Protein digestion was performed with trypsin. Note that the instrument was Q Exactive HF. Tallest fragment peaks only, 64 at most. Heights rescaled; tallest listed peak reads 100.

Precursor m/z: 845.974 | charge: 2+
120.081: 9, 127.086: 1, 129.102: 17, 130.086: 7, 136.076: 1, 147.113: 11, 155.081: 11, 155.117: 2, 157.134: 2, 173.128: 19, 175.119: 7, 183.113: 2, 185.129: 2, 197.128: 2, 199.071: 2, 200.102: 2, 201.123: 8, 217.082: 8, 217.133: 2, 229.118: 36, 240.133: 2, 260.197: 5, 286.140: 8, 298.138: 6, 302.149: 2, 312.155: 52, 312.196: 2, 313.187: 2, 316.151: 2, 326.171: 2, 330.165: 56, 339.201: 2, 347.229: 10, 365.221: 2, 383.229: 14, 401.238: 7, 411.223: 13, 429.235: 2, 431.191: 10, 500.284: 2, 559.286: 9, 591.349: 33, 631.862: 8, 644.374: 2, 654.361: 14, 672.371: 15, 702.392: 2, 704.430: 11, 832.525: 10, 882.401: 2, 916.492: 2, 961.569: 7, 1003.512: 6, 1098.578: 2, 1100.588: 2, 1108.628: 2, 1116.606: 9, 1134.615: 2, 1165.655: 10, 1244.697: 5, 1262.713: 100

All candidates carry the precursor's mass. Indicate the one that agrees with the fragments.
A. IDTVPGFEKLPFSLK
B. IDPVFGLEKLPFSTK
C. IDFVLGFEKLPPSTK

(A)
Matched b and y fragment ions: 15 for A, 4 for B and 2 for C.

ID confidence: 99%
Explained peaks:
imm F 120.081
internal PG-CO 127.086
y1-H2O 129.102
y1-NH3 130.086
y1 147.113
internal PG 155.081
internal VP 197.128
internal DT-H2O 199.071
a2 201.123
internal DT 217.082
b2 229.118
y2 260.197
internal DTV-H2O 298.138
internal PGF 302.149
b3-H2O 312.155
internal DTV 316.151
b3 330.165
y3 347.229
a4 401.238
b4-H2O 411.223
b4 429.235
internal PGFE 431.191
internal PGFEK 559.286
y5 591.349
y11^2 631.862
internal PGFEKL 672.371
y6 704.430
y7 832.525
y8 961.569
b10 1100.588
y9 1108.628
y10 1165.655
y11-H2O 1244.697
y11 1262.713